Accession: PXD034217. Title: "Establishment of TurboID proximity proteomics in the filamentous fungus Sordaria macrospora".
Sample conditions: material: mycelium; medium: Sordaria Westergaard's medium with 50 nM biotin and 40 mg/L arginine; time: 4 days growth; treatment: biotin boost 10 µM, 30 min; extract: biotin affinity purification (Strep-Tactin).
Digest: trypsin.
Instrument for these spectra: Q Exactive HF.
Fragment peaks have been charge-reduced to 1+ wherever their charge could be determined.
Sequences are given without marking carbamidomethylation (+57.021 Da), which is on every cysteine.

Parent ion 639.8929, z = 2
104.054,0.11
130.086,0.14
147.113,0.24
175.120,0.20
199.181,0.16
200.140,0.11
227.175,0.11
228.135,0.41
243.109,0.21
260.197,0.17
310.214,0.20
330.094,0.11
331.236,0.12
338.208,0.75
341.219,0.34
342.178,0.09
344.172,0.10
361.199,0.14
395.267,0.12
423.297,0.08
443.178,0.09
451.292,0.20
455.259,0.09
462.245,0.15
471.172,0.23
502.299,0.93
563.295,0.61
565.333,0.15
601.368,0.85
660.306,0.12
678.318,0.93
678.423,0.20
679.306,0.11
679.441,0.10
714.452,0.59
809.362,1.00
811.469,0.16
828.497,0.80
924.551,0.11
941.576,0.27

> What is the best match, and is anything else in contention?
[Gln->pyro-Glu]-QIILNLVGNAIK (99%)

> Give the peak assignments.
130.086 -> y1-NH3, 147.113 -> y1, 199.181 -> II-CO internal, 200.140 -> LN-CO internal, 227.175 -> II internal, 228.135 -> LN internal, 243.109 -> GNA internal, 260.197 -> y2, 310.214 -> a3, 331.236 -> y3, 338.208 -> b3, 341.219 -> ILN internal, 342.178 -> VGNA internal, 423.297 -> a4, 451.292 -> b4, 502.299 -> y5, 565.333 -> b5, 601.368 -> y6, 678.423 -> b6, 714.452 -> y7, 811.469 -> y8-NH3, 828.497 -> y8, 924.551 -> y9-NH3, 941.576 -> y9

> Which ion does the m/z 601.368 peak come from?
The signal at m/z 601.368 is annotated y6: the last 6 residues (VGNAIK), charge 1+.

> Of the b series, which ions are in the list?
b3, b4, b5 and b6.